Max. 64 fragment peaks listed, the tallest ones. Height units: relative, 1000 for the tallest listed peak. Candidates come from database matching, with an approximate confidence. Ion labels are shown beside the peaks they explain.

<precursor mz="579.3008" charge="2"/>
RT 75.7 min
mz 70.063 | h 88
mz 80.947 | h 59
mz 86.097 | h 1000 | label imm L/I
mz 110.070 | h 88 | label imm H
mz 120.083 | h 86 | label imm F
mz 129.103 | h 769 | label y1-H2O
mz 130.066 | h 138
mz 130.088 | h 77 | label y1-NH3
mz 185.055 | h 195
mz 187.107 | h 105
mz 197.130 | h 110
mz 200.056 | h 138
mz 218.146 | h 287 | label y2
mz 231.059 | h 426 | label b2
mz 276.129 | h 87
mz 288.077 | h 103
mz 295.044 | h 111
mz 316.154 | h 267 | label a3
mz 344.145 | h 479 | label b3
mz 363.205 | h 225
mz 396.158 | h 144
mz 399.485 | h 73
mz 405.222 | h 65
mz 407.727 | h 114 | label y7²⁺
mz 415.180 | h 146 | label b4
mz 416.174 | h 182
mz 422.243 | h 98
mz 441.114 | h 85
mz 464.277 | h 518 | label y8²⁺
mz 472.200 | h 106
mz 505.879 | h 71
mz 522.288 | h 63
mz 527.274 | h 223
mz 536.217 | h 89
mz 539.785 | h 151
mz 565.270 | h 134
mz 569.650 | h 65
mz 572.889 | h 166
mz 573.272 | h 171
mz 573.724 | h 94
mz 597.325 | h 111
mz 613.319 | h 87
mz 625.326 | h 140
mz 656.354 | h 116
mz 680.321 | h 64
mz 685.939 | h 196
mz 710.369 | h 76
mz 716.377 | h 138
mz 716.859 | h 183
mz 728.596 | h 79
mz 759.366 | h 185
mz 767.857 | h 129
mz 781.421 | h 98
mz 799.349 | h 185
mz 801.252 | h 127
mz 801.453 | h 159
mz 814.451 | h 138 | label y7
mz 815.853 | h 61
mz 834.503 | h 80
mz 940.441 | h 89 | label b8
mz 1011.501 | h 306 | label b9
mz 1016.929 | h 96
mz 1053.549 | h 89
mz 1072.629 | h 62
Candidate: DDLAQHFLAK - 95%
Molecular formula: C52H80N14O16
Theoretical neutral mass: 1156.5877 Da
Bond coverage: 5 of 9
Neutral mass: 1156.587 Da
Specificity: one end was not made by the enzyme

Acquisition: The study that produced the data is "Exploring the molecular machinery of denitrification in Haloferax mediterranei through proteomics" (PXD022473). Species: Haloferax mediterranei ATCC 33500. Sample conditions: strain: R-4 (ATCC 33500); material: membrane fraction (detergent micelles); genotype: wild type; treatment: anaerobic with 50 mM nitrate (denitrifying); time: 6 days anaerobic incubation; medium: 20% salt water with 0.5% yeast extract; extract: Triton X-100 solubilised membrane proteins; method: reversed-phase peptide LC, positive ESI QTOF, Auto MS/MS. enzyme=trypsin. Fragmentation method: CID.